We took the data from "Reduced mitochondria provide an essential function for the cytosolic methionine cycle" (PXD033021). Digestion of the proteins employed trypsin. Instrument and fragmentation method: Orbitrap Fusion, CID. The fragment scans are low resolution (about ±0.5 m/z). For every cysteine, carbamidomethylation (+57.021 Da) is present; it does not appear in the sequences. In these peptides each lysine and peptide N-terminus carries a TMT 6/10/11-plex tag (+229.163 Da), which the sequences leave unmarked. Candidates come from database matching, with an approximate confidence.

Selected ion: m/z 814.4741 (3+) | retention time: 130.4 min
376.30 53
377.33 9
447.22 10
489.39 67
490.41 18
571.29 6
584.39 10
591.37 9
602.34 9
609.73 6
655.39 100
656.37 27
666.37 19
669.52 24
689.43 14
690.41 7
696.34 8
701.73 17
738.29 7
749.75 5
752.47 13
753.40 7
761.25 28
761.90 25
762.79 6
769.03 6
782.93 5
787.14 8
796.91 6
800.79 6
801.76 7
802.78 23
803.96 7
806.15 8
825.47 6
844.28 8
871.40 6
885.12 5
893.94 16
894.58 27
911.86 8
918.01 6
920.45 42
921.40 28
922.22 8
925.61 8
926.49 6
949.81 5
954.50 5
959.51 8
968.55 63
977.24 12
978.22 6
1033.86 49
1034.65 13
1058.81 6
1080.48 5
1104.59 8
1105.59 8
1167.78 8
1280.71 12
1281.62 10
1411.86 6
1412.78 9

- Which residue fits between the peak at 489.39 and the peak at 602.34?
  Gap of 112.95 observed, consistent with residue mass 113.08 for leucine or isoleucine (L/I).

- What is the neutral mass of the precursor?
  Take the m/z, subtract 1.00728, multiply what remains by 3, and you get 2440.400 Da.

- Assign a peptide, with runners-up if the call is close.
    ALVAAPPAPSPSFTSESLLK 0.99

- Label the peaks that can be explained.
    376.30 y1
  377.33 y1 isotope
  489.39 y2
  490.41 y2 isotope
  584.39 b4
  602.34 y3
  655.39 b5
  656.37 b5 isotope
  669.52 y10++
  689.43 y4
  690.41 y4 isotope
  752.47 b6
  753.40 b6 isotope
  761.25 y12++
  769.03 b14++
  796.91 y13++
  885.12 y15-H2O++
  893.94 y15++
  977.24 b18++
  1033.86 b19++
  1104.59 b10

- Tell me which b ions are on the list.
  b4, b5, b6, b10, b14, b18 and b19.

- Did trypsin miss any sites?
  No missed sites.

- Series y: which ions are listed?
  y1, y2, y3, y4, y10, y12, y13 and y15.